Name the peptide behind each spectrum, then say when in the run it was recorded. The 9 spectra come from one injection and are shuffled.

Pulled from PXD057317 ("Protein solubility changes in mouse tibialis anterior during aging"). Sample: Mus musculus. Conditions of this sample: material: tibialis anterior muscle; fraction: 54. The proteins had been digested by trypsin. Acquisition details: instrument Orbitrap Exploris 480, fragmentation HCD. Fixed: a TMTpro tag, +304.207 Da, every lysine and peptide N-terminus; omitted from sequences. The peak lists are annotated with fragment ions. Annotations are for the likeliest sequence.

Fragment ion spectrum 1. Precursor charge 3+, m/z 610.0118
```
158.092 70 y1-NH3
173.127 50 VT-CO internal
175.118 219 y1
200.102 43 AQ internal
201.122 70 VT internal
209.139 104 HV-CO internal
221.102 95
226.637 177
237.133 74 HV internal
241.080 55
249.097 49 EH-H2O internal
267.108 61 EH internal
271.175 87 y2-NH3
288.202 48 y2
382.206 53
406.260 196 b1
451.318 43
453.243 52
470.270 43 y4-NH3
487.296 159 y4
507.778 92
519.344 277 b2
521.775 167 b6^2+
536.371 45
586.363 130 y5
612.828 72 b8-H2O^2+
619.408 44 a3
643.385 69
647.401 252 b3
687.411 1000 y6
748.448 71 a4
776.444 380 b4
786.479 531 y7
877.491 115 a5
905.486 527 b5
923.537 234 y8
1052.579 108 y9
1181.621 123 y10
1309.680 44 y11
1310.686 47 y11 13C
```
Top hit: TLQEEHVTVAQLR
Est. probability: 99%
Other candidates: n/a
RT (min): 62.0

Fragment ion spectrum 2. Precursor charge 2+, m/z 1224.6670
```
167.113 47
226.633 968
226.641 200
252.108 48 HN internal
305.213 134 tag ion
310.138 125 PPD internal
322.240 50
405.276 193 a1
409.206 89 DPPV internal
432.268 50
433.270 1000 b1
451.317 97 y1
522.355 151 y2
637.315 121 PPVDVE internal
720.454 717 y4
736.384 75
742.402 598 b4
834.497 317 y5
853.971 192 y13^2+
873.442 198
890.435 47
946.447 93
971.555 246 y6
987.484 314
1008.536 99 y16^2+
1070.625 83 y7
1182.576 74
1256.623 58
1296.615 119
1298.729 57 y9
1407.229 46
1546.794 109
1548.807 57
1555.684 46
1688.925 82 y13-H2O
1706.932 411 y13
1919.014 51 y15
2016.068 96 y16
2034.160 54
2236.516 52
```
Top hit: QPPDPPVDVEVHNPTAK
Est. probability: 99%
Other candidates: n/a
RT (min): 77.6

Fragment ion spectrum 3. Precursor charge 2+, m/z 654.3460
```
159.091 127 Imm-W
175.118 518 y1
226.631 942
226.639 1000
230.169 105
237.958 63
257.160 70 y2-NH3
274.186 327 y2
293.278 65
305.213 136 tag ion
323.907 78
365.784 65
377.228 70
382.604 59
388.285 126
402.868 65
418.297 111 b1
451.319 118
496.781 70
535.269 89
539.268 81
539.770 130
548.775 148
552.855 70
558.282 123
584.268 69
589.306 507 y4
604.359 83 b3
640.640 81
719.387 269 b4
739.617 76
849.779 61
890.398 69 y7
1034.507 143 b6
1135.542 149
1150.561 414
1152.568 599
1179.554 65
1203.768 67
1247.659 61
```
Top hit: IGEDWEVR
Est. probability: 99%
Other candidates: n/a
RT (min): 78.0

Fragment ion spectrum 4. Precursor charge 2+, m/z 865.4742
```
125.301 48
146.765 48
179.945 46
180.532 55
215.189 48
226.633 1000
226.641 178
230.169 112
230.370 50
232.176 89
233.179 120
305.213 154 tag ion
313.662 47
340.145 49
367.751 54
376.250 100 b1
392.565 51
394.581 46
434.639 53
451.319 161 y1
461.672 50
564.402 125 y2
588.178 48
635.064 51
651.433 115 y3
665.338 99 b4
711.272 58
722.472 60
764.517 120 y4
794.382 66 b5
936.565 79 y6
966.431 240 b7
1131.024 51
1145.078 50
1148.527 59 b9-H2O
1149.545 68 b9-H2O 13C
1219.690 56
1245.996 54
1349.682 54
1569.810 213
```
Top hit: ASSDEGDLSLK
Est. probability: 99%
Other candidates: n/a
RT (min): 69.1

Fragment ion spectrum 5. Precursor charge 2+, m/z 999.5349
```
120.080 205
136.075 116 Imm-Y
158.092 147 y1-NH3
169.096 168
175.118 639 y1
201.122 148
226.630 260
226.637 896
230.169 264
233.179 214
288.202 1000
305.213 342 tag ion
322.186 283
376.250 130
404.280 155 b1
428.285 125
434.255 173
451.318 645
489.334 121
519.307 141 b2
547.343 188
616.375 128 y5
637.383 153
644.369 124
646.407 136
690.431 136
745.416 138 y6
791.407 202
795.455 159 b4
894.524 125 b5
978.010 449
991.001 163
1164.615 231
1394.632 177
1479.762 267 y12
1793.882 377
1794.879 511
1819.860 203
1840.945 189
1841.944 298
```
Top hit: VDYLVTEEEINLTR
Est. probability: 99%
Other candidates: n/a
RT (min): 91.1

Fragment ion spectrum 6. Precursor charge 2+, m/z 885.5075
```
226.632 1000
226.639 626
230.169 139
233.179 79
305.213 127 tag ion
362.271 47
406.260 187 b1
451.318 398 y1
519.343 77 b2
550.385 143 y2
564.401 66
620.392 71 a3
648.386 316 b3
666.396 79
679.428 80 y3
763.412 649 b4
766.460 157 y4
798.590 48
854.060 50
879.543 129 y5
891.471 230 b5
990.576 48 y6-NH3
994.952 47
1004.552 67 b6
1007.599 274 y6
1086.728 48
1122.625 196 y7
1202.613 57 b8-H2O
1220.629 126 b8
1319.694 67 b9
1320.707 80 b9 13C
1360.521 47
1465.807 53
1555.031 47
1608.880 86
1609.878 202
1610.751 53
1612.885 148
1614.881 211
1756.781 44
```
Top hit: TLEDQLSEVK
Est. probability: 99%
Other candidates: n/a
RT (min): 83.0

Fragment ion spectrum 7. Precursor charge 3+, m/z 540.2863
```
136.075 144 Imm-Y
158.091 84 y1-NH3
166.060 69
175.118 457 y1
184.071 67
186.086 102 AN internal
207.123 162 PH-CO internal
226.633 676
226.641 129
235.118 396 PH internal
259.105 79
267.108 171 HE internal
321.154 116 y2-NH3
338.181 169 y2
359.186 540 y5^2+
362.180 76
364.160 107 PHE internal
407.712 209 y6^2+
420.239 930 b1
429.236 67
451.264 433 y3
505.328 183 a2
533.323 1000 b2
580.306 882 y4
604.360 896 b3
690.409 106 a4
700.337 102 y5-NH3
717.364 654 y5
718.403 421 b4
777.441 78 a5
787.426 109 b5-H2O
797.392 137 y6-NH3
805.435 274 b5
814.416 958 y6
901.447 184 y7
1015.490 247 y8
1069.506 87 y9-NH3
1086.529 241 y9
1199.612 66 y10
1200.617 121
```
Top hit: DIANSPHELYR
Est. probability: 99%
Other candidates: n/a
RT (min): 46.6

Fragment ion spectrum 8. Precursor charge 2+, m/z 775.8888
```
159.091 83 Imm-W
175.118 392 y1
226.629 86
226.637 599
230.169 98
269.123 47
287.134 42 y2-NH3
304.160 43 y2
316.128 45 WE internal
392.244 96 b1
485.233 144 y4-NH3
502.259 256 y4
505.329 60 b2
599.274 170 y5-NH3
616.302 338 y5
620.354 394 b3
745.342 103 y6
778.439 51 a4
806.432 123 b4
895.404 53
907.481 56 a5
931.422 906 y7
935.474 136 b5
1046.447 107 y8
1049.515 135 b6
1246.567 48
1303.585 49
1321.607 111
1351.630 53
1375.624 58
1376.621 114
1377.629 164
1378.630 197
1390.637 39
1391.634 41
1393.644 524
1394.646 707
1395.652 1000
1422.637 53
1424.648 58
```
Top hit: SLDWENPTER
Est. probability: 99%
Other candidates: n/a
RT (min): 74.2

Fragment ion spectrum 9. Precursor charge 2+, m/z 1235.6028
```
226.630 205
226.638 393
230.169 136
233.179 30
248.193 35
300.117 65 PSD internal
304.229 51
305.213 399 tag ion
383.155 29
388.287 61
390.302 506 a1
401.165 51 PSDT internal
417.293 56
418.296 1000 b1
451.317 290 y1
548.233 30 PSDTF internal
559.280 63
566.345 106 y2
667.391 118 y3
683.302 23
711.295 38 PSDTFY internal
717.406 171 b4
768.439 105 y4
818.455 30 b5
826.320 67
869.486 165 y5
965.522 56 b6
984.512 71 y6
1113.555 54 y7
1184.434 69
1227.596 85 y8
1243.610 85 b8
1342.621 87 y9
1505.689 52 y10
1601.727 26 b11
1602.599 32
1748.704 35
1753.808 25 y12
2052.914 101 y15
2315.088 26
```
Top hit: IPSDTFYDNEDTTTDK
Est. probability: 99%
Other candidates: n/a
RT (min): 88.6